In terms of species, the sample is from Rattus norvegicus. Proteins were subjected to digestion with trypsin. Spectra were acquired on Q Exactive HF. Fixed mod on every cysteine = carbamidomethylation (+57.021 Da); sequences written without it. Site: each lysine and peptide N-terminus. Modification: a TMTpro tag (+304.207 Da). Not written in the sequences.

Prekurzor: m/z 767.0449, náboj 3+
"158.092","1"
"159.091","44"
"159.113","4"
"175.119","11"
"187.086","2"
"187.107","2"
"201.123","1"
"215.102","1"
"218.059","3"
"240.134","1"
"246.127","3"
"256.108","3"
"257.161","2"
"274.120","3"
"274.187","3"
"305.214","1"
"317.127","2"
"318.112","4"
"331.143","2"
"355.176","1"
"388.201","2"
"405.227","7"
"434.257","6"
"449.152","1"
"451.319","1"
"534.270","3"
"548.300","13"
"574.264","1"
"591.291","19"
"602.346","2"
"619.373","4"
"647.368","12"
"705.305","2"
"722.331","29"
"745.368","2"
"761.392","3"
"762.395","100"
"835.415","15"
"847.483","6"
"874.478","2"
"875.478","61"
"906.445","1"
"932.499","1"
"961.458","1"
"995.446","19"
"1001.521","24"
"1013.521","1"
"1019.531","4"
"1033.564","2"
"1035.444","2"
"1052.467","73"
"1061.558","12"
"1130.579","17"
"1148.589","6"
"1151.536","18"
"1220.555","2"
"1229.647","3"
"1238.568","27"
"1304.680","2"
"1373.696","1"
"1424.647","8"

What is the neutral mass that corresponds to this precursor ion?
Neutral mass = 3 × (m/z − 1.00728) = 2298.113 Da.

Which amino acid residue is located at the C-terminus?
That is arginine (R).

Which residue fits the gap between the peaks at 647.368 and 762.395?
A gap of 115.027 fits aspartate (D), residue mass 115.027.

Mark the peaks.
- y1-17, 158.092
- imm. W, 159.091
- int SV-28, 159.113
- y1, 175.119
- int SV, 187.107
- int VD, 215.102
- int GC, 218.059
- int WS-18, 256.108
- y2-17, 257.161
- int WS, 274.120
- y2, 274.187
- tag ion, 305.214
- int VGC, 317.127
- int MGE, 318.112
- int GCI, 331.143
- y3-17, 388.201
- y3, 405.227
- b1, 434.257
- int MGEM, 449.152
- y4, 534.270
- b2, 548.300
- y5-17, 574.264
- y5, 591.291
- a3, 619.373
- b3, 647.368
- y6-17, 705.305
- y6, 722.331
- b4-17, 745.368
- b4, 762.395
- y7, 835.415
- a5, 847.483
- b5, 875.478
- y8, 995.446
- a6, 1033.564
- y9-17, 1035.444
- y9, 1052.467
- b6, 1061.558
- b7-18, 1130.579
- b7, 1148.589
- y10, 1151.536
- y11-18, 1220.555
- b8-18, 1229.647
- y11, 1238.568
- b9, 1304.680
- y12, 1424.647

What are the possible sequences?
ENVDIWSVGCIMGEMVR - confident

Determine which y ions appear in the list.
y1, y2, y3, y4, y5, y6, y7, y8, y9, y10, y11 and y12.

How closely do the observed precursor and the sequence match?
Against the calculated m/z of 767.0450, the error is -0.1 ppm.

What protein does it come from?
Mitogen-activated protein kinase 10 (Mapk10, P49187), residues 242 to 258.